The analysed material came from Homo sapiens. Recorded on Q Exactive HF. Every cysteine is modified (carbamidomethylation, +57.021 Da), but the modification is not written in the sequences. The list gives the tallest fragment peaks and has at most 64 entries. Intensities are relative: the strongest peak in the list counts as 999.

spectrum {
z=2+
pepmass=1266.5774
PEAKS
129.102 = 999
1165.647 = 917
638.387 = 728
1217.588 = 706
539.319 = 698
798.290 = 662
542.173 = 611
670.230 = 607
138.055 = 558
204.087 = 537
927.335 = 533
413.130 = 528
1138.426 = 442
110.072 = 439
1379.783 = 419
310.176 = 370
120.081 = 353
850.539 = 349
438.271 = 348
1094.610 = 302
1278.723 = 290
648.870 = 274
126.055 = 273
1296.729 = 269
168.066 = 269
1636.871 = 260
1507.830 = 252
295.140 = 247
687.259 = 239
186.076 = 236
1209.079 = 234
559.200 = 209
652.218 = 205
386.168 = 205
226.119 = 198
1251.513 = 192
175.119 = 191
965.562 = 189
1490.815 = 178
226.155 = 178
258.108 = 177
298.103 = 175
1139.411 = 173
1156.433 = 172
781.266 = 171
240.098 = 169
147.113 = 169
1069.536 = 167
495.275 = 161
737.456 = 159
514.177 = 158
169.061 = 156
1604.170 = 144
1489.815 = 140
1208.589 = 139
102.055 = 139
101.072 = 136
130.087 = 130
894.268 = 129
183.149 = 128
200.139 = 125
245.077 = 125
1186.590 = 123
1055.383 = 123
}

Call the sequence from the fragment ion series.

At charge 2+, a precursor m/z of 1266.5774 gives a neutral mass of 2531.140 Da.

y-ion ladder, read starting at the C-terminus, from H2O plus a proton (19.018):
y1 147.113: +128.095 = K
y2 310.176: +163.063 = Y
y3 438.271: +128.095 = K
y4 539.319: +101.048 = T
y5 638.387: +99.068 = V
y6 737.456: +99.069 = V
y7 850.539: +113.083 = L/I
y8 965.562: +115.023 = D
y9 1094.610: +129.048 = E
y10 1165.647: +71.037 = A
y11 1278.723: +113.076 = L/I
y12 1379.783: +101.060 = T
y13 1507.830: +128.047 = Q
y14 1636.871: +129.041 = E
Last y ion to MH+: 895.28 = unidentified residues

Reading, N- to C-terminus: <895.28>EQTLAEDLVVTKYK (unresolved stretches are given as masses). Each L may be isoleucine.

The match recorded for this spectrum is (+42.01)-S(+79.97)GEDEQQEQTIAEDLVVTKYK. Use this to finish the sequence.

895.28 = (+42.01)-S(+79.97)GEDEQQ (calculated 895.260)
Peptide mass: 2531.132 Da (calculated).

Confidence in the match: secure, 99%
Marked peaks: 101.072 is Imm-Q, 102.055 is Imm-E, 129.102 is y1-H2O, 130.087 is y1-NH3, 147.113 is y1, 169.061 is b2-H3PO4, 240.098 is internal EQ-H2O, 245.077 is internal ED, 258.108 is internal EQ, 298.103 is b3-H3PO4, 310.176 is y2, 386.168 is internal EQQ, 413.130 is b4-H3PO4, 438.271 is y3, 539.319 is y4, 542.173 is b5-H3PO4, 638.387 is y5, 670.230 is b6-H3PO4, 737.456 is y6, 798.290 is b7-H3PO4, 850.539 is y7, 927.335 is b8-H3PO4, 965.562 is y8, 1055.383 is b9-H3PO4, 1094.610 is y9, 1156.433 is b10-H3PO4, 1165.647 is y10, 1217.588 is precursor-H3PO4++, 1278.723 is y11, 1379.783 is y12, 1489.815 is y13-H2O, 1490.815 is y13-NH3, 1507.830 is y13, 1636.871 is y14